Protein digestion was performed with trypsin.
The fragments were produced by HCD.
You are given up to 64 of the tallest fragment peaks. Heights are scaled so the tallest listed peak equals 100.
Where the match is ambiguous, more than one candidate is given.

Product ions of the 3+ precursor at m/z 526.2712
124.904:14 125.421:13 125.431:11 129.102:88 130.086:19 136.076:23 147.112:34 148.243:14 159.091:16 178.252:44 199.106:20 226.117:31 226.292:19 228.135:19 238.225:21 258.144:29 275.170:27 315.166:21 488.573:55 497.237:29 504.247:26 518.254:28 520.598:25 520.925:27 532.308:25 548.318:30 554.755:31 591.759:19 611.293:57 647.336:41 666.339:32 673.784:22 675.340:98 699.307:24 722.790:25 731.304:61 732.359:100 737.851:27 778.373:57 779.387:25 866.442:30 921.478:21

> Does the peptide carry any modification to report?
No, none to report.

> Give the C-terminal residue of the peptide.
Lysine [K].

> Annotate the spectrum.
  147.112 y1 +K
  275.170 y2 +Q
  532.308 y4 +KE
  647.336 y5 +D
  778.373 y6 +M
  497.237 y8^2 +SQ
  554.755 y9^2 +D
  611.293 y10^2 +L
  675.340 y11^2 +K
  732.359 y12^2 +N
  488.573 y12^3
  228.135 b2 +IN
  129.102 y1-18
  130.086 y1-17
  258.144 y2-17
  315.166 y5-18^2
  666.339 y11-18^2
  520.598 prec-17^3

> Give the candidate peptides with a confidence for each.
INKLDSQMDKEQK (99%)